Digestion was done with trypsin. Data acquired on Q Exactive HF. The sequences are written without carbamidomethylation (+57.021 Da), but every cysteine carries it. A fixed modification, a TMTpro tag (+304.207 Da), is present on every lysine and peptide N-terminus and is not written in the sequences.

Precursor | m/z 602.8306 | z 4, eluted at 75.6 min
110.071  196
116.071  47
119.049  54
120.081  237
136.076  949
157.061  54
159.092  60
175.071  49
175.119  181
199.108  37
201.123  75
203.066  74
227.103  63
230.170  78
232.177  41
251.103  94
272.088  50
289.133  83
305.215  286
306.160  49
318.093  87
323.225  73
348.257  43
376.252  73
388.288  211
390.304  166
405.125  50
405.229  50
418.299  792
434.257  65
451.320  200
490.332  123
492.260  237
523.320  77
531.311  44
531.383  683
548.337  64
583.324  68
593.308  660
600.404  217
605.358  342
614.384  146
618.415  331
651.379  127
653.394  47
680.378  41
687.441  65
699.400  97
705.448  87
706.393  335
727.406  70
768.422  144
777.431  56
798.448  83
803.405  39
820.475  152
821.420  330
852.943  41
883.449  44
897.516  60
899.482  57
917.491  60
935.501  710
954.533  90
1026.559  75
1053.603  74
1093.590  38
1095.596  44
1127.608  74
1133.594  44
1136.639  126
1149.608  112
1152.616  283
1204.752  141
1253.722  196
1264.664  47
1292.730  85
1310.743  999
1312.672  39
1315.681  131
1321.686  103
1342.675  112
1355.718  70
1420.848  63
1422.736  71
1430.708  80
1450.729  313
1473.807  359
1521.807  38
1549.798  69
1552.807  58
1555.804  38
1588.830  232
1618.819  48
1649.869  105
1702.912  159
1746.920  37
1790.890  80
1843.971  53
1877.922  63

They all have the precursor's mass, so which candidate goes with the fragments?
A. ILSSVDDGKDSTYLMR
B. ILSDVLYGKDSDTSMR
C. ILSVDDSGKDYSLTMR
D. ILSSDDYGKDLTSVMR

D, ILSSDDYGKDLTSVMR.

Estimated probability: 99%
Identified fragments:
y1 175.119
y2 306.160
y3 405.229
y4 492.260
y5 593.308
y6 706.393
y7 821.420
y8 1253.722
y9 1310.743
y10 1473.807
y11 1588.830
y13 1790.890
y14 1877.922
b1 418.299
b2 531.383
b3 618.415
b4 705.448
b5 820.475
b6 935.501
b10 1702.912
y2-NH3 289.133
y7-H2O 803.405
y9-H2O 1292.730
b3-H2O 600.404
b4-H2O 687.441
b6-H2O 917.491
a1 390.304
internal SS-H2O 157.061
internal SS 175.071
internal LS 201.123
internal SD 203.066
internal SDD 318.093
internal SSDD 405.125
internal GK 490.332
internal KD 548.337
internal GKD 605.358
internal YGK 653.394
internal DYGK 768.422
immonium Y 136.076
tag ion 305.215